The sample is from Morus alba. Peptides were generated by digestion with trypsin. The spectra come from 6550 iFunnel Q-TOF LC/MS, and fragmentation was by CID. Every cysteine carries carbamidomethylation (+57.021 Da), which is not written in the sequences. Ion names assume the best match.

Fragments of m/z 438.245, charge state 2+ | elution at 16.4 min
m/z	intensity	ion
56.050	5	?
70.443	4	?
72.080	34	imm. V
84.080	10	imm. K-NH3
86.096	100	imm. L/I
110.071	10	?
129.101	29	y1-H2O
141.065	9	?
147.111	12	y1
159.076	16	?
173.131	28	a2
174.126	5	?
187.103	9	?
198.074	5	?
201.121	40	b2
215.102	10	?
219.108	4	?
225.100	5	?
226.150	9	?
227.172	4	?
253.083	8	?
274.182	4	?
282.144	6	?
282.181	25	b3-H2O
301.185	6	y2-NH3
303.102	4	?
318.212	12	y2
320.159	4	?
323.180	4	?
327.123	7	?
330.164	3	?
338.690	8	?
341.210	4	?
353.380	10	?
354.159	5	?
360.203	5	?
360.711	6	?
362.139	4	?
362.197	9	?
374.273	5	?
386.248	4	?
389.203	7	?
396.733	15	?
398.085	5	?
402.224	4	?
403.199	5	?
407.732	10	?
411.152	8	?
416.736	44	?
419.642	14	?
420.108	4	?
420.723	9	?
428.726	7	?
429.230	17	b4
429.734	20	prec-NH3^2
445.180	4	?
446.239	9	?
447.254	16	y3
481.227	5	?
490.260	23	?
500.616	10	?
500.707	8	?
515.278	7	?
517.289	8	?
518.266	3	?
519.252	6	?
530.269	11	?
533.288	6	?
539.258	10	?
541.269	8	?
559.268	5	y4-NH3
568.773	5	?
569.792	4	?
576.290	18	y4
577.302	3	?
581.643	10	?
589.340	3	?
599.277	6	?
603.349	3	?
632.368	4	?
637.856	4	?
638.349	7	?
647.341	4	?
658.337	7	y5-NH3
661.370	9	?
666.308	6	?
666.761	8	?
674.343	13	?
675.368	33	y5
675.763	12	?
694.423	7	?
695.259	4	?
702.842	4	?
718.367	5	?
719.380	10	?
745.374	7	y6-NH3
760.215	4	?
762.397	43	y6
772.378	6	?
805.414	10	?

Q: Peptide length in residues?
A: Length: 7 residues.

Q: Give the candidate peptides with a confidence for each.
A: LSVEEK(+43.01)K - 90%

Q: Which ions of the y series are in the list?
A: y1, y2, y3, y4, y5 and y6.

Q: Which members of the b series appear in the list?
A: b2 and b4.

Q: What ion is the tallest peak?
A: The peak at m/z 86.096 is assigned to imm. L/I, which represents the immonium ion of leucine or isoleucine.

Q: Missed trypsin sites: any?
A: Zero missed sites.